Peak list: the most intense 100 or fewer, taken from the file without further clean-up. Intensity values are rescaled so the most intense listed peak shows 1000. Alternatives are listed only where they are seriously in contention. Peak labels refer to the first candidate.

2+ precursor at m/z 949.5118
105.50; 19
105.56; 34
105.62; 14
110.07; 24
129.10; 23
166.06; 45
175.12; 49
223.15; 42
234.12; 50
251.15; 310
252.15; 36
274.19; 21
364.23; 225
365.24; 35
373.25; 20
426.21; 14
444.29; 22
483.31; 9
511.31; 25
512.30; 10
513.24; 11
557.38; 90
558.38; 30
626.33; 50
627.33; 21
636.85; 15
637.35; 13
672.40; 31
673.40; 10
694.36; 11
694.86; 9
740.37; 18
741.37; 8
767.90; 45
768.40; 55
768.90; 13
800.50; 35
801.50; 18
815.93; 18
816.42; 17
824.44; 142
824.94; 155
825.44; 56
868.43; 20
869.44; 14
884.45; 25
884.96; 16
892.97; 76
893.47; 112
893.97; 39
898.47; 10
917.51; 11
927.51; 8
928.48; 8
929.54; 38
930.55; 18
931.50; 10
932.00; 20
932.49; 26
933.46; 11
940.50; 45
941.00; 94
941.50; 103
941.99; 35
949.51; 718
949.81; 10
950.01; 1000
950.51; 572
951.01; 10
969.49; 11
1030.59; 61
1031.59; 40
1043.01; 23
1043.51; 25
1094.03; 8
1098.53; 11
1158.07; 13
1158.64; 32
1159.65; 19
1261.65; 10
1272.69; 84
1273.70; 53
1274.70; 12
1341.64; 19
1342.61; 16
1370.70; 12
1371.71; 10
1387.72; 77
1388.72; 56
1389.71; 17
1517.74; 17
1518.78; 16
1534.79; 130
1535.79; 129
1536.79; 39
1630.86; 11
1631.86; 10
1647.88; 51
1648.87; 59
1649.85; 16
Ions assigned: 175.12 (y1 +R), 274.19 (y2 +V), 373.25 (y3 +V), 444.29 (y4 +A), 557.38 (y5 +L), 672.40 (y6 +D), 800.50 (y7 +K), 929.54 (y8 +E), 1030.59 (y9 +T), 1158.64 (y10 +Q), 1272.69 (y11 +N), 636.85 (y11^2), 1387.72 (y12 +D), 694.36 (y12^2), 1534.79 (y13 +F), 767.90 (y13^2), 1647.88 (y14 +I), 824.44 (y14^2), 892.97 (y15^2 +H), 251.15 (b2 +LH), 364.23 (b3 +I), 511.31 (b4 +F), 626.33 (b5 +D), 740.37 (b6 +N), 868.43 (b7 +Q), 969.49 (b8 +T), 1098.53 (b9 +E), 1341.64 (b11 +KD), 1370.70 (y12-NH3), 1517.74 (y13-NH3), 1630.86 (y14-NH3), 815.93 (y14-NH3^2), 884.45 (y15-NH3^2), 223.15 (a2), 483.31 (a4), 940.50 (prec-H2O^2), 941.00 (prec-NH3^2), 949.51 (prec^2), 513.24 (int(HIFD)), 110.07 (imm H), 252.15 (b2 13C), 365.24 (b3 13C), 512.30 (b4 13C), 558.38 (y5 13C), 627.33 (b5 13C), 637.35 (y11^2 13C), 673.40 (y6 13C), 694.86 (y12^2 13C), 768.40 (y13^2 13C), 768.90 (y13^2 13C2), 801.50 (y7 13C), 824.94 (y14^2 13C), 825.44 (y14^2 13C2), 869.44 (b7 13C), 884.96 (y15-NH3^2 13C), 893.47 (y15^2 13C), 893.97 (y15^2 13C2), 930.55 (y8 13C), 941.50 (prec-NH3^2 13C), 941.99 (prec-NH3^2 13C2), 950.01 (prec^2 13C), 950.51 (prec^2 13C2), 951.01 (prec^2 13C3), 1031.59 (y9 13C), 1159.65 (y10 13C), 1273.70 (y11 13C), 1274.70 (y11 13C2), 1388.72 (y12 13C), 1389.71 (y12 13C2), 1535.79 (y13 13C), 1536.79 (y13 13C2), 1631.86 (y14-NH3 13C)
What it could be:
#1 LHIFDNQTEKDLAVVR | very high, 99%
PTMs: none; Molecular formula: C84H136N24O26; Mass error: +1.7 ppm; Share of listed intensity explained: 91%; Bond coverage: 15 of 15; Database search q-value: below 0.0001; Protein: UDP-N-acetylmuramoylalanine--D-glutamate ligase (murD, B2UPV8); Observed mass: 1897.009 Da; Order taken from the database: none

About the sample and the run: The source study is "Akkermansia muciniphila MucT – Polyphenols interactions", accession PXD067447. Species: Akkermansia muciniphila ATCC BAA-835. Conditions of this sample: strain: MucT (ATCC BAA-835); material: cells; medium: basal medium; treatment: vehicle control; time: 21 h. Digestion protease: trypsin. Acquisition details: instrument Orbitrap Exploris 480, fragmentation HCD.